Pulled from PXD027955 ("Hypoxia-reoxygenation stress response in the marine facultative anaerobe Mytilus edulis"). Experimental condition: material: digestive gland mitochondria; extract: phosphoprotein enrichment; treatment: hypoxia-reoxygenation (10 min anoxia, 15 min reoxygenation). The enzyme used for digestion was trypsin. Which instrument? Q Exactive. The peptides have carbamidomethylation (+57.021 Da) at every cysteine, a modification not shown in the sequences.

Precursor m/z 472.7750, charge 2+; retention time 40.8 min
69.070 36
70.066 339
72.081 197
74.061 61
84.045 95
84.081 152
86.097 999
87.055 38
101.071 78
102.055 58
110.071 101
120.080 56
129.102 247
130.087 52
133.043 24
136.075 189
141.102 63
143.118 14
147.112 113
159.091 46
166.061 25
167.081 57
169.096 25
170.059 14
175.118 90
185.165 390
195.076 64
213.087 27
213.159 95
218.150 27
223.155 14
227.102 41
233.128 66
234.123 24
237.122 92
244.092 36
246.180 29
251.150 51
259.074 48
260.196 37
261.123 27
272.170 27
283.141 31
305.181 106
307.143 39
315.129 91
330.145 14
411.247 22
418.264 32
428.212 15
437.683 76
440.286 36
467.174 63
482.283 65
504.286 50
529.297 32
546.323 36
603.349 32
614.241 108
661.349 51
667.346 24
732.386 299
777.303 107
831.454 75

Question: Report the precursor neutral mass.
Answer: 943.535 Da, from (m/z − 1.00728) × 2.

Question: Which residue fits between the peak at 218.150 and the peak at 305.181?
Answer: Here the gap is 87.031, a match for serine (S) with its residue mass of 87.032.

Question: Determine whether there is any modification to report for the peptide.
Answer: The answer is no.

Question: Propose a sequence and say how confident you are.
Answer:
#1 IVADQLSAK, probability 99%

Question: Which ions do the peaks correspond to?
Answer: 72.08 immonium V, 84.05 immonium Q-NH3, 84.08 immonium K-NH3, 86.10 immonium L/I, 101.07 immonium Q, 129.10 y1-H2O+, 130.09 y1-NH3+, 147.11 y1+, 185.17 a2+, 213.16 b2+, 218.15 y2+, 244.09 internal DQ, 305.18 y3+, 315.13 internal ADQ, 418.26 y4+, 428.21 internal ADQL, 529.30 y5-NH3+, 546.32 y5+, 661.35 y6+, 732.39 y7+, 831.45 y8+

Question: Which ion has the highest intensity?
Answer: mz=86.097; ion=immonium L/I; description=the immonium ion of leucine or isoleucine

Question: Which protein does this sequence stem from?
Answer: IST1 homolog (MEDL_60400, A0A8S3USD8), residues 119 to 127.

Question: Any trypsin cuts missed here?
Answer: There are none.

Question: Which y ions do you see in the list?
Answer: y1, y2, y3, y4, y5, y6, y7 and y8.